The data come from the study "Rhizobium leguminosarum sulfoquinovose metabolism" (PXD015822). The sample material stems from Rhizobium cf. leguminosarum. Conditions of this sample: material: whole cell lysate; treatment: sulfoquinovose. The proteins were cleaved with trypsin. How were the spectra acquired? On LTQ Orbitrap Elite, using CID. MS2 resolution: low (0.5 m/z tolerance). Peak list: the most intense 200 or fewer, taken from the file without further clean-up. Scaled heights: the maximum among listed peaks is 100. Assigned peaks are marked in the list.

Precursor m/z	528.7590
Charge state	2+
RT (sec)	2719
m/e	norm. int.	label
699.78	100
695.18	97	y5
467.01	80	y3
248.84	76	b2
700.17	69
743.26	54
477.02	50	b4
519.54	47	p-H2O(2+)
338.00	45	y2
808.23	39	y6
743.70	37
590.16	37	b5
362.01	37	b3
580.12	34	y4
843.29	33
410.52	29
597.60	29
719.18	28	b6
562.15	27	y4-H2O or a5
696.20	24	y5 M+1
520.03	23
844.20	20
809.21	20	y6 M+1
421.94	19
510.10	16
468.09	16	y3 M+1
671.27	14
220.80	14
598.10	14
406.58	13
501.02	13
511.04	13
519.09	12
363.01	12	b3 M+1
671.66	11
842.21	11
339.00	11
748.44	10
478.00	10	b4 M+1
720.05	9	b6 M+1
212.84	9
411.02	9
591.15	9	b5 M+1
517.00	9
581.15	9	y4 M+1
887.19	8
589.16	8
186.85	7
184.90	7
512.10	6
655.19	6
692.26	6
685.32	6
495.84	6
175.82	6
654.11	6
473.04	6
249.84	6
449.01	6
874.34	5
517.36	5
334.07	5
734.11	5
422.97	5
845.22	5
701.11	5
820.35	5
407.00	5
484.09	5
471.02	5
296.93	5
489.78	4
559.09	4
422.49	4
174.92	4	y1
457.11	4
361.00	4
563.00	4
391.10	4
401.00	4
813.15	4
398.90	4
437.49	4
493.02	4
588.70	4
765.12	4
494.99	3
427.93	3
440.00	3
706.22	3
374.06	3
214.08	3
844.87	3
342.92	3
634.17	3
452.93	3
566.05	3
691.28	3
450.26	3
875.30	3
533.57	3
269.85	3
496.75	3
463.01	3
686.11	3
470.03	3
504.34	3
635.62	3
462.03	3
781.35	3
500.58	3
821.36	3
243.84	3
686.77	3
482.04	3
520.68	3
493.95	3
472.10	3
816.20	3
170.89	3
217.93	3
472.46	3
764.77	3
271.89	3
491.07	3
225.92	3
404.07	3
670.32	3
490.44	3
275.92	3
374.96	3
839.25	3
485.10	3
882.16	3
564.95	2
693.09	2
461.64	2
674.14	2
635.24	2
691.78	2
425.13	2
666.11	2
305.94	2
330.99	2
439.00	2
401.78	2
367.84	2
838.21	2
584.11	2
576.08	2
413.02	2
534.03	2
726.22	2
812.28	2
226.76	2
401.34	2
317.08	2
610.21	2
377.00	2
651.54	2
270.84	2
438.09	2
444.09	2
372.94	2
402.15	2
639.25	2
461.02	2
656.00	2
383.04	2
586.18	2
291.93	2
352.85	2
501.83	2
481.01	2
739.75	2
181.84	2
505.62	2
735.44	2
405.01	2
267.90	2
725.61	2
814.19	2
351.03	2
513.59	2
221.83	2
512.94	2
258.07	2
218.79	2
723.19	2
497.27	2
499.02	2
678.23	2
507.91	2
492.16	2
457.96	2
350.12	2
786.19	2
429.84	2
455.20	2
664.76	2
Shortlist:
1. (-17.03)-QHIDIEYR	99%
Error: -0.2 ppm; Precursor neutral mass: 1055.503 Da; Order not shown by the fragments: Q1-H2